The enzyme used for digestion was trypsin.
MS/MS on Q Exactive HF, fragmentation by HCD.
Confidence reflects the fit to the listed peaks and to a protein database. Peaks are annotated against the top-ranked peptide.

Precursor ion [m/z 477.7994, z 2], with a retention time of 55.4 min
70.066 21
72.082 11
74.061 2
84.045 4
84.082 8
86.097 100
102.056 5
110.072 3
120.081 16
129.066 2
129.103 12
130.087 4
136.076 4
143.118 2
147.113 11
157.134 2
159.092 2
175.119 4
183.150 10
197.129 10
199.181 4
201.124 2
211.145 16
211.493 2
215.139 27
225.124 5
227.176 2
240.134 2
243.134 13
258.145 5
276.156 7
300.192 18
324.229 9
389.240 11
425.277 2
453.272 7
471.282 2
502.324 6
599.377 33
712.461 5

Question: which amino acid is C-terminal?
That is lysine (K).

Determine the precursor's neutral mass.
953.584 Da = 2 × (m/z − 1.00728).

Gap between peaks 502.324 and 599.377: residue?
The interval measures 97.053 and matches proline (P), residue mass 97.053.

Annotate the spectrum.
147.113: y1 +K, 276.156: y2 +E, 389.240: y3 +L, 502.324: y4 +L, 599.377: y5 +P, 300.192: y5++, 712.461: y6 +L, 243.134: b2 +EI, 453.272: b4 +LP, 129.103: y1-H2O, 130.087: y1-NH3, 258.145: y2-H2O, 225.124: b2-H2O, 102.056: a1, 215.139: a2, 425.277: a4, 183.150: internal-LP-CO, 199.181: internal-IL-CO, 211.145: internal-LP, 227.176: internal-IL, 324.229: internal-ILP, 70.066: imm. P, 84.045: imm. E-H2O, 84.082: imm. K-NH3, 86.097: imm. L/I

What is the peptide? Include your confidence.
EILPLLEK (secure, 99%)

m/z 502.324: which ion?
You are looking at y4 at m/z 502.324, which corresponds to the last 4 residues (LLEK), charge 1+.

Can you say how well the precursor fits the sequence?
That is an error of +4.7 ppm, since the calculated m/z is 477.7971.

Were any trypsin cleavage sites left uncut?
No, none.

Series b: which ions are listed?
b2 and b4.